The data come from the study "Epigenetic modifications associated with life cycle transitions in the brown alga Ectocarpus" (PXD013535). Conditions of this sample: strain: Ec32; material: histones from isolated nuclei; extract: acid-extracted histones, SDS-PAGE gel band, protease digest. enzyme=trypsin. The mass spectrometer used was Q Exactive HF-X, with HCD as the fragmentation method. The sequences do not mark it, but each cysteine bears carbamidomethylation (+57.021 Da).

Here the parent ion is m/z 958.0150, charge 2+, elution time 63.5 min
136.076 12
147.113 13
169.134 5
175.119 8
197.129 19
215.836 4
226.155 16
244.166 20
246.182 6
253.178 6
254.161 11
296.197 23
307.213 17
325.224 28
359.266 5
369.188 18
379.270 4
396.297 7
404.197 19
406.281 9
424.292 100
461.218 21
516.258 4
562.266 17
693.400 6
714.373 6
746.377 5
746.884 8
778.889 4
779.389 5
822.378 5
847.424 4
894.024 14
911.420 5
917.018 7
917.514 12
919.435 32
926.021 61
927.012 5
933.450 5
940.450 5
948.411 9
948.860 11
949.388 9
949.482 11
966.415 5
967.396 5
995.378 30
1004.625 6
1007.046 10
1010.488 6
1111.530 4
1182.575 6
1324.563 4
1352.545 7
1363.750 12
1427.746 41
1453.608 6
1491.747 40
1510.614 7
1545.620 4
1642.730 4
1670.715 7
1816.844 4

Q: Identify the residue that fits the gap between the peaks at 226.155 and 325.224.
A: Gap: 99.069 | Match: valine (V) | Residue mass: 99.068

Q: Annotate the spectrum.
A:
  147.113 y(1)
  246.182 y(2)
  359.266 y(3)
  911.420 y(7)
  1010.488 y(8)
  1491.747 y(13)
  746.377 y(13) 2+
  226.155 b(2)
  325.224 b(3)
  424.292 b(4)
  693.400 b(7)
  714.373 b(13) 2+
  778.889 b(14) 2+
  847.424 y(7)-CH4SO
  1427.746 y(13)-CH4SO
  307.213 b(3)-H2O
  406.281 b(4)-H2O
  396.297 a(4)
  926.021 parent-CH4SO 2+
  296.197 internal PVV
  746.884 y(13) 2+ isotope
  779.389 b(14) 2+ isotope

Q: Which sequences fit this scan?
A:
1. KPVVPGDVLVM[Oxidation]EM[Oxidation]ELVK (prob. 99%)

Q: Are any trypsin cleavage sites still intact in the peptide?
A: No missed cleavages.

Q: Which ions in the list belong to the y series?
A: y1, y2, y3, y7, y8 and y13.

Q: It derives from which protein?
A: Beta-hydroxyacyl-ACP dehydratase (Esi_0309_0028, D7FWP0), residues 181 to 197.